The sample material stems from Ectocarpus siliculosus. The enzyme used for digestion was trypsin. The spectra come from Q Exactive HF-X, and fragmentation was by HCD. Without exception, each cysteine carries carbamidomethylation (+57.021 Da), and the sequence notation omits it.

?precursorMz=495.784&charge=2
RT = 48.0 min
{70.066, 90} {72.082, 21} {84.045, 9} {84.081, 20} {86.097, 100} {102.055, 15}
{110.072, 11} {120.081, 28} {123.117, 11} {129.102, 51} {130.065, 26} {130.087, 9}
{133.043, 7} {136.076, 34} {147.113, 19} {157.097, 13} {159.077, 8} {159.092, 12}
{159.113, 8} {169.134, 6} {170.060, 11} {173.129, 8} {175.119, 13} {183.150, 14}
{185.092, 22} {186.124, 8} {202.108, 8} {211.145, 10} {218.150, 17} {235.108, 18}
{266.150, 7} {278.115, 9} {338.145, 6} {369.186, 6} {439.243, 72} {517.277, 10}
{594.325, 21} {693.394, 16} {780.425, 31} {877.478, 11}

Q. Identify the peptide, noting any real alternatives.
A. IPSVGFATAK (confident)

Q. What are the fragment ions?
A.
ion	m/z
Imm-P	70.07
Imm-V	72.08
Imm-K-NH3	84.08
Imm-L/I	86.10
Imm-F	120.08
y1-H2O+	129.10
y1-NH3+	130.09
y1+	147.11
VG internal	157.10
a2+	183.15
PS internal	185.09
b2+	211.15
y2+	218.15
y9++	439.24
y6+	594.33
y7+	693.39
y8+	780.43
y9+	877.48